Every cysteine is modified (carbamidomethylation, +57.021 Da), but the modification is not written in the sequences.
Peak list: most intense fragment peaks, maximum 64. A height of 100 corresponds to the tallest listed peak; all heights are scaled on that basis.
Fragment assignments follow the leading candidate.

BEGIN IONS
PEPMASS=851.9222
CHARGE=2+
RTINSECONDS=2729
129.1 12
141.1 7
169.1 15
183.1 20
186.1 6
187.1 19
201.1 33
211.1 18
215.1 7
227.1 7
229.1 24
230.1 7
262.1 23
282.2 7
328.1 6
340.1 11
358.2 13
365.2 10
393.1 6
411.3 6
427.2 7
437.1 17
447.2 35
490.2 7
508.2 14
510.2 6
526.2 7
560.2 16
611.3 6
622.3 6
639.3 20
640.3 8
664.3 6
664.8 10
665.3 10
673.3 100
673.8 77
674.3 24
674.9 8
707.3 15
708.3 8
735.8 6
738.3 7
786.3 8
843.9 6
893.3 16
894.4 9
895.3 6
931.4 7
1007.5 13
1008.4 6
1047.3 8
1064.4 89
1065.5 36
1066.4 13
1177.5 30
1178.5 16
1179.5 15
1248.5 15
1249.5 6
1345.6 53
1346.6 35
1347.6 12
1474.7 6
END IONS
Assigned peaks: y(13)++ = 673.3; y(10)+ = 1064.4; y(13)+ = 1345.6; y(10)+ 13C = 1065.5; y(13)+ 13C = 1346.6; y(4)+ = 447.2; a(2)+ = 201.1; y(11)+ = 1177.5; b(2)+ = 229.1; y(2)+ = 262.1; b(6)+ = 639.3; b(2)-H2O+ = 211.1; b(4)-H2O+ = 437.1; y(11)+ 13C = 1178.5; y(5)+ = 560.2; y(8)+ = 893.3; y(12)+ = 1248.5; y(6)+ = 707.3; b(5)-H2O+ = 508.2; b(3)+ = 358.2; y(9)+ = 1007.5; b(3)-H2O+ = 340.1; y(8)+ 13C = 894.4; y(10)-NH3+ = 1047.3; y(6)+ 13C = 708.3; b(6)+ 13C = 640.3; b(5)+ = 526.2; y(14)++ = 738.3; a(4)+ = 427.2; a(6)+ = 611.3; y(9)+ 13C = 1008.4; y(13)-H2O++ = 664.3; y(14)+ = 1474.7; y(12)+ 13C = 1249.5; b(6)-NH3+ = 622.3
Proposed peptides:
- EVEPALGNGEFLGQKD: very strong, 99%
Mods: none
Share of listed intensity explained: 68%
Bond coverage: 11 of 15
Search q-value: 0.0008
Residues the ladder does not order: E1-V2, G9-E10, G13-Q14, K15-D16

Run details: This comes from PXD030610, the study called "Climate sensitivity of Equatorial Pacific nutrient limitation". The sample: organism: marine plankton community; material: filtered near-surface seawater particles. Protein cleavage by trypsin. Analysis was carried out on Orbitrap Fusion. Expect fragment mass errors of up to 0.5 m/z.